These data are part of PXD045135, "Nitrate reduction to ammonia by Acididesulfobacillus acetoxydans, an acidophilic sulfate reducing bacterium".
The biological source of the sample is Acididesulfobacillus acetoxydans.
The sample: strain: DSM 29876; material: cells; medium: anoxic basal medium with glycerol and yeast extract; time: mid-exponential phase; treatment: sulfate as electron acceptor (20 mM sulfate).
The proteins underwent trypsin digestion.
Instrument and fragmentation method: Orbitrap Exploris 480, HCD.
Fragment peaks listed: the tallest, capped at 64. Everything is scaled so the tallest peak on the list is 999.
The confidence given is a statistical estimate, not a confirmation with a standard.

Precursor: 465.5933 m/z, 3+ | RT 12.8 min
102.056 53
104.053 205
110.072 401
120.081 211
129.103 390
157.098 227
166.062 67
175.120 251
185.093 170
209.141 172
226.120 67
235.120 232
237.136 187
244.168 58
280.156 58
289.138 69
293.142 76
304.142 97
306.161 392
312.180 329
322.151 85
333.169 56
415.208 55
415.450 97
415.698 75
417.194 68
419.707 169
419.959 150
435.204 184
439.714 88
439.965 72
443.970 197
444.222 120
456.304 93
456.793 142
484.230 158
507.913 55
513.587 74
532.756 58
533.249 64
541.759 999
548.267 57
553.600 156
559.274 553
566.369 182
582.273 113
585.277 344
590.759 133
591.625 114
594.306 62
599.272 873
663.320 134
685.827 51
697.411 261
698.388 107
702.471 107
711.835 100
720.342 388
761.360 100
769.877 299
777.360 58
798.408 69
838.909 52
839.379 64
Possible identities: {"AGIKPVMITGDHR": "near certain, 99%"}
Precursor mass error: +5.8 ppm
Share of listed intensity explained: 20%
Cleavages seen: 6 of 12
Source protein: P-type Ca(2+) transporter (DEACI_0138, A0A8S0W547)
Observed mass: 1393.758 Da
Residues whose order the peaks leave open: A1-V6, G10-D11
Peak assignments: 104.05 = immonium M, 110.07 = immonium H, 175.12 = y1, 293.14 = y5++, 312.18 = y2, 415.21 = y7++, 484.23 = y4, 566.37 = b6, 585.28 = y5, 697.41 = b7
Probable second peptide in the scan: SPHVNKDSREQFEMR [z=4] - 185.09 = b2, 306.16 = y2, 322.15 = b3, 435.20 = y3, 582.27 = y4, 839.38 = y6